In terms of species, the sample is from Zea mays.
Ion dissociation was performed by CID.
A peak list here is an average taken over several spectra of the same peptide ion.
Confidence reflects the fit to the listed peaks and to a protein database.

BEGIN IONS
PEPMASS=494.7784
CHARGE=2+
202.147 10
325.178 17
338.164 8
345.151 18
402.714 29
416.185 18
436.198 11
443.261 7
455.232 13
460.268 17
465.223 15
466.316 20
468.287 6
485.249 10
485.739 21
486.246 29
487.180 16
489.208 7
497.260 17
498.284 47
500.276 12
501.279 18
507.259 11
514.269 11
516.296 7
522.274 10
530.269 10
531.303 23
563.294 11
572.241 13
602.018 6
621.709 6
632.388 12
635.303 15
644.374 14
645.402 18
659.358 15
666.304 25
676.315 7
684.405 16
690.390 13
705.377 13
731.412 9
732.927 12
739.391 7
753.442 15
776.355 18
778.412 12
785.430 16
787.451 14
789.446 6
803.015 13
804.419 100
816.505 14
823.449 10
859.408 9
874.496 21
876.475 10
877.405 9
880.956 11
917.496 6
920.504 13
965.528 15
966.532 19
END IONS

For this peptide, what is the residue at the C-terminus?
K (lysine).

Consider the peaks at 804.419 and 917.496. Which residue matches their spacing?
A residue mass of 113.084, that of leucine or isoleucine (L/I), matches the observed gap of 113.077.

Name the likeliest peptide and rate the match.
1. ALC[+57.0215]IAALEK, almost certain

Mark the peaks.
[(345.151, "b3"), (402.714, "y7(2+)"), (416.185, "internal C[+57.0215]IAA"), (460.268, "y4"), (486.246, "precursor-NH3(2+)"), (514.269, "y5-NH3"), (531.303, "y5"), (644.374, "y6"), (804.419, "y7"), (917.496, "y8")]

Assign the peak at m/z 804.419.
Peak at m/z 804.419, assigned y7: the last 7 residues (CIAALEK), charge 1+.